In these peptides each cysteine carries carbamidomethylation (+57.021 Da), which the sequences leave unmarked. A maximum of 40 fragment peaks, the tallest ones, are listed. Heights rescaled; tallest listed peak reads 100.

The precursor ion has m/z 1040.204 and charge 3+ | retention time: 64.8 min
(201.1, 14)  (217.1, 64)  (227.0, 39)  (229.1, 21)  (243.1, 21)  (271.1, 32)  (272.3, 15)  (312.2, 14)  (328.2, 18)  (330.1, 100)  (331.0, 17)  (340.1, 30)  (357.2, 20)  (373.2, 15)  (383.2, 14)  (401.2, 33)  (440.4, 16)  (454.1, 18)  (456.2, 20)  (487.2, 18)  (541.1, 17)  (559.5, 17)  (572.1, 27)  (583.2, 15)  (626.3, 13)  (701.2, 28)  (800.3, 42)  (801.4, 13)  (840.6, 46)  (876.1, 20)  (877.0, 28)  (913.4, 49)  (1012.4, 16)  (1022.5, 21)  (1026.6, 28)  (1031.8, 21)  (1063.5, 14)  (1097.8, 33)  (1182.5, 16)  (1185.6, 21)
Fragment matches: -
Call: no reliable match
Measured neutral mass: 3117.590 Da

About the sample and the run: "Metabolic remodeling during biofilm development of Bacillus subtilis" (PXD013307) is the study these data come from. Sampled organism(s): Bacillus subtilis subsp. subtilis NCIB 3610 = ATCC 6051 = DSM 10. Experimental condition: strain: NCIB 3610; material: pellicle biofilm cells; time: 32 h. Cleaved with trypsin. Peptides were fragmented with HCD. Fragment masses are of low resolution, good to about 0.5 m/z.